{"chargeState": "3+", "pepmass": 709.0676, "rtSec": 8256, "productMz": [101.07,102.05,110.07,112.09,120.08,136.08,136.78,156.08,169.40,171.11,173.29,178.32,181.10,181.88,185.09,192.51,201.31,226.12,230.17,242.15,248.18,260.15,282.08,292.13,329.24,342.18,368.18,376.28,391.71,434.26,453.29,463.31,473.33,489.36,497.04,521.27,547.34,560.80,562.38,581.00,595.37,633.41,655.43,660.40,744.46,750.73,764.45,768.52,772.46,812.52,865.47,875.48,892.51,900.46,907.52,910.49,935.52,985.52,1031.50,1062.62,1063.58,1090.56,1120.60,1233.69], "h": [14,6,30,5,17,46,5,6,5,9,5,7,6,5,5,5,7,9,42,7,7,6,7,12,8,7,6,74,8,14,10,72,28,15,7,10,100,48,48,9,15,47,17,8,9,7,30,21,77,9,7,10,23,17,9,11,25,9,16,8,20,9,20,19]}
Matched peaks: 376.28 y1 +K(tmt); 463.31 y2 +S; 562.38 y3 +V; 633.41 y4 +A; 764.45 y5 +M; 892.51 y6 +Q; 1062.62 y8 +GL; 434.26 b2 +(tmt)-GF; 547.34 b3 +L; 772.46 b5 +PQ; 935.52 b6 +Y; 1063.58 b7 +Q; 1120.60 b8 +G; 1233.69 b9 +L; 875.48 y6-NH3; 744.46 a5; 907.52 a6; 171.11 internal GL; 226.12 internal PQ; 242.15 internal LQ; 292.13 internal QY; 101.07 imm. Q; 120.08 imm. F; 136.08 imm. Y; 230.17 whole tag
Plausible peptides:
1. (tmt)-GFLPQYQGLQMAVSK(tmt) (prob. 99%)
Elemental formula: C92[13C]8H159N21[15N]2O25S; Calculated mass: 2124.1807 Da; Mass error: +0.1 ppm; Bond coverage: 12 of 14; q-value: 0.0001; Protein: Protein amnionless (AMN, A0ABI7X4K0); Organism: Felis catus; Neutral mass: 2124.181 Da

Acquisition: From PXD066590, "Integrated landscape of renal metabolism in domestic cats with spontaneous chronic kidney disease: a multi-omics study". The sample originates from Felis catus. Recorded for this sample: material: kidney medulla. The protein sample was treated with trypsin for digestion. Mass spectrometer: Orbitrap Fusion Lumos.